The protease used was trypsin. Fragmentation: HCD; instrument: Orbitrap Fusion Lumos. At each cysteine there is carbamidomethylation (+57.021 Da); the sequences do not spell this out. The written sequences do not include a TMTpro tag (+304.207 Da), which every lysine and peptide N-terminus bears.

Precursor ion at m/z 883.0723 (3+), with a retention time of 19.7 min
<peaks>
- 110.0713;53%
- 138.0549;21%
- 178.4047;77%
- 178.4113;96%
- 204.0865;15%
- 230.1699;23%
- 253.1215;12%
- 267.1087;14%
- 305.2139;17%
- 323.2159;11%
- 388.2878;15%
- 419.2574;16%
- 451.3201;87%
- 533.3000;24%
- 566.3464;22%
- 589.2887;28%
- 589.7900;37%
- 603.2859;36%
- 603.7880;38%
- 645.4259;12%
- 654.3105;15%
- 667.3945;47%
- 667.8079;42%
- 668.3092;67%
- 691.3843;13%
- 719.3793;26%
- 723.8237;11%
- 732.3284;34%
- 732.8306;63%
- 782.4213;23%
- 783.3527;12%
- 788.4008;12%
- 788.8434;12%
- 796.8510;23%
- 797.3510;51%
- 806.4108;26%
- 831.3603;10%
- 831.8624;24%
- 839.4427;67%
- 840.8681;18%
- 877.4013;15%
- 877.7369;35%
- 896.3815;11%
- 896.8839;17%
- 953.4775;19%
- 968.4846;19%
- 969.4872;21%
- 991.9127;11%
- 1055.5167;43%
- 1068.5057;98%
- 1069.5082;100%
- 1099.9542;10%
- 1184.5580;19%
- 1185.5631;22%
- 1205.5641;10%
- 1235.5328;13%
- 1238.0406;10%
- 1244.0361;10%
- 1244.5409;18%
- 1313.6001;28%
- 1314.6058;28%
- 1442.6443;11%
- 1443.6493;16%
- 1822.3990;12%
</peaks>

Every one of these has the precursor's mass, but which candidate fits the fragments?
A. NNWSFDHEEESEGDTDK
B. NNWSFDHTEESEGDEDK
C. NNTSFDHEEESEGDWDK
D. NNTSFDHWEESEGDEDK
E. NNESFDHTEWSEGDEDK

The answer is NNWSFDHEEESEGDTDK, option A.

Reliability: 0.99
Ions assigned: 110.07 is immonium H, 267.11 is int HE, 305.21 is whole tag, 419.26 is b1, 451.32 is y1, 533.30 is b2, 566.35 is y2, 603.29 is b7²⁺, 603.79 is b7²⁺+i, 667.39 is y3, 667.81 is b8²⁺, 668.31 is b8²⁺+i, 691.38 is a3, 719.38 is b3, 732.33 is b9²⁺, 782.42 is y4, 788.40 is b4-H2O, 796.85 is b10²⁺, 806.41 is b4, 831.36 is b11-H2O²⁺, 839.44 is y5, 877.40 is parent-NH3³⁺, 877.74 is parent-NH3³⁺+i, 896.38 is b12-NH3²⁺, 896.88 is b12-NH3²⁺+i, 953.48 is b5, 968.48 is y6, 969.49 is y6+i, 1055.52 is y7, 1068.51 is b6, 1069.51 is b6+i, 1184.56 is y8, 1185.56 is y8+i, 1205.56 is b7, 1313.60 is y9, 1314.61 is y9+i, 1442.64 is y10, 1443.65 is y10+i